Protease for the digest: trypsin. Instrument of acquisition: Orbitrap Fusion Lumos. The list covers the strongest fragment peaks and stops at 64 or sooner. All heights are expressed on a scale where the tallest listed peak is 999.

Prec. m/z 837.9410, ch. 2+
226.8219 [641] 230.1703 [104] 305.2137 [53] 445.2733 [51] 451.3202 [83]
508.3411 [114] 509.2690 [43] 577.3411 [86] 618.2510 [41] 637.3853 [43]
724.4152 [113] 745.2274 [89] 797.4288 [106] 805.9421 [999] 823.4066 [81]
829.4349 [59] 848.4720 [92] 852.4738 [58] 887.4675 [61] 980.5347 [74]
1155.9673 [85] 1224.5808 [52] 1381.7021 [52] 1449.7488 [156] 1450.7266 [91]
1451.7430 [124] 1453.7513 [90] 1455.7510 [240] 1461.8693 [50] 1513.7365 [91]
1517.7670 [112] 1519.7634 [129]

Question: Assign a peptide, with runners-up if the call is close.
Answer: (tmtpro)-GM(ox)WQQSEGK(tmtpro)
Posterior probability: 0.99

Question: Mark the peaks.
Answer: 451.32 = y1 | 508.34 = y2 | 637.39 = y3 | 724.42 = y4 | 852.47 = y5 | 980.53 = y6 | 509.27 = b2 | 823.41 = b4 | 445.27 = b2-CH4SO | 887.47 = b5-CH4SO | 805.94 = precursor-CH4SO(2+) | 829.43 = precursor-NH3(2+) | 305.21 = cleaved tag

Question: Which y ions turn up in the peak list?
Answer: y1, y2, y3, y4, y5 and y6.

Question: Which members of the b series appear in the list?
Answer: b2 and b4.